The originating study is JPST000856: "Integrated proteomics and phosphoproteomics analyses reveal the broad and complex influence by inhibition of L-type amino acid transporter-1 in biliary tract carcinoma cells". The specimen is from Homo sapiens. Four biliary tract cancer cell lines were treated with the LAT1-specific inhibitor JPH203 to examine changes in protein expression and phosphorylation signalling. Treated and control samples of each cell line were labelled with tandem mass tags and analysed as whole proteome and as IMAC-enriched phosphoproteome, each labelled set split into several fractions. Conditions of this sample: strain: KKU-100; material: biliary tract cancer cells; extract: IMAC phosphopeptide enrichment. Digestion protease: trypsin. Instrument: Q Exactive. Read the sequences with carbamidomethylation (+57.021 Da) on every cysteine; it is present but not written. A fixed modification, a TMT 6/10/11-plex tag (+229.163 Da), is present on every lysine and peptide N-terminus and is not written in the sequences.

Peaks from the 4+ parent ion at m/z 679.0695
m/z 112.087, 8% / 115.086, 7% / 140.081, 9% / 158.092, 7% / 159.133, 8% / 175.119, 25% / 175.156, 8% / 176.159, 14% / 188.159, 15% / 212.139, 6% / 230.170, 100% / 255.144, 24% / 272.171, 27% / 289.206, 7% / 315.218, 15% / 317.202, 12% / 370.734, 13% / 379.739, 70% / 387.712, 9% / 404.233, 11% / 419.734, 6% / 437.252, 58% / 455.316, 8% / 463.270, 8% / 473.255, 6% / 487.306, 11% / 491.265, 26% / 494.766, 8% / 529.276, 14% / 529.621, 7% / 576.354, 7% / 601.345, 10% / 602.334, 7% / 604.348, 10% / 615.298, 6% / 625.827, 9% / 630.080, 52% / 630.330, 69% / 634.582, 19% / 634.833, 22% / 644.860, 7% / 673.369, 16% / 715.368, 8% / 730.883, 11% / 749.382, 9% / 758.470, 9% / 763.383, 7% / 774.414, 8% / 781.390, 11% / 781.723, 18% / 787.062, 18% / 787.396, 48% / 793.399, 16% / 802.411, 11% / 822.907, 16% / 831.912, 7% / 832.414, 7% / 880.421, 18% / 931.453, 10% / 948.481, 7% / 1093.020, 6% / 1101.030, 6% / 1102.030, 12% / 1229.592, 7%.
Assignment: SSSIS[+79.9663]EEKGDS[+79.9663]DDEKPR [high]
Elemental formula: C97[13C]12H182N25[15N]3O47P2 | Precursor mass error: -0.4 ppm | Protein: Apoptotic chromatin condensation inducer in the nucleus (ACIN1, Q9UKV3) | Protein positions: 206-222 | Measured neutral mass: 2712.249 Da | Residues the ladder does not order: S5-S11
Explained peaks: {"230.17": "intact tag", "379.74": "y4^2", "437.25": "y5^2", "272.17": "y2", "491.27": "b3", "175.12": "y1", "255.14": "y2-17", "673.37": "b5-98", "315.22": "y3^2", "529.28": "y7-98^2", "370.73": "y4-18^2", "317.20": "b1", "802.41": "b6-98", "404.23": "b2", "730.88": "b10-98^2", "604.35": "b4", "931.45": "b7-98", "758.47": "y4", "112.09": "imm R-17", "494.77": "y6^2", "463.27": "a3", "644.86": "b8-98^2", "602.33": "internal DEK", "158.09": "y1-17", "1229.59": "y9-98", "576.35": "a4", "289.21": "a1", "473.26": "b3-18", "615.30": "y9-98^2"}